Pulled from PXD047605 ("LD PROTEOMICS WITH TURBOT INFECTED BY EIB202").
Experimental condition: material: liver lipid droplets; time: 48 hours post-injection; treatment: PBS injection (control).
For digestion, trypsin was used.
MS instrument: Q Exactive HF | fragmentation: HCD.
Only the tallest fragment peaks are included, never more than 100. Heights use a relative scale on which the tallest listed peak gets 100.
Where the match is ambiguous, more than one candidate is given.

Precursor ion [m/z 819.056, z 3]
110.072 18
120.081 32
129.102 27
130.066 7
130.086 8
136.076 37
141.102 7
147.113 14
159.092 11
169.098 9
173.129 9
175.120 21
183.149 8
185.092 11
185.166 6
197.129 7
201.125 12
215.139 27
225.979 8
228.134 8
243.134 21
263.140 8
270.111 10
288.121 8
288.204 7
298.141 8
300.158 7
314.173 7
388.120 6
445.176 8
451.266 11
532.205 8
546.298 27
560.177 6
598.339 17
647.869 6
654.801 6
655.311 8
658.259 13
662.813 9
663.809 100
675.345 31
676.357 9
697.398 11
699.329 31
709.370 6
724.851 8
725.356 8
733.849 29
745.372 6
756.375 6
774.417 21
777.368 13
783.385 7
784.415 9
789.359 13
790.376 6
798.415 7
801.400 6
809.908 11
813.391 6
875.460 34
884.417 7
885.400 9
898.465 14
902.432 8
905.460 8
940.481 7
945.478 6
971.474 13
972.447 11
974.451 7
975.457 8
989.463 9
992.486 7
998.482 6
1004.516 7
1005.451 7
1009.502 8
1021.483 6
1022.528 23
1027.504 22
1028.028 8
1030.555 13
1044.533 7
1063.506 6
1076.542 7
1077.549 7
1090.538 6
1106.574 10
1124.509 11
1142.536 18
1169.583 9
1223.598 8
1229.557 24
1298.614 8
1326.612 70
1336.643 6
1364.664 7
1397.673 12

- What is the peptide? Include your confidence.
  EEM[+15.9949]GNVLLSPAEM[+15.9949]FTVEGVNTR - 99%

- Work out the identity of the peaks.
  imm(F) at 120.081 | y1 at 175.120 | int(PAE) at 298.141 | b3-H2O at 388.120 | int(PAEM[+15.9949]) at 445.176 | y5 at 546.298 | b5-NH3 at 560.177 | b6-H2O at 658.259 | y6 at 675.345 | y13-H2O++ at 724.851 | y13-H2O++ isotope at 725.356 | y13++ at 733.849 | y14-CH4SO++ at 745.372 | y7 at 774.417 | y14++ at 777.368 | b7 at 789.359 | parent-NH3+++ at 813.391 | y8 at 875.460 | b8-H2O at 884.417 | b8-NH3 at 885.400 | b8 at 902.432 | b9-NH3 at 972.447 | b9 at 989.463 | y9-H2O at 1004.516 | y9 at 1022.528 | y20-NH3++ at 1090.538 | y10 at 1169.583 | y11 at 1298.614

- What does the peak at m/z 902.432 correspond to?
  m/z 902.432 is identified as b8, representing the first 8 residues (EEMGNVLL), charge 1+.

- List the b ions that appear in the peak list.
  b7, b8 and b9.

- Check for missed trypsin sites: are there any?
  No missed cleavages.

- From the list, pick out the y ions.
  y1, y5, y6, y7, y8, y9, y10, y11, y13 and y14.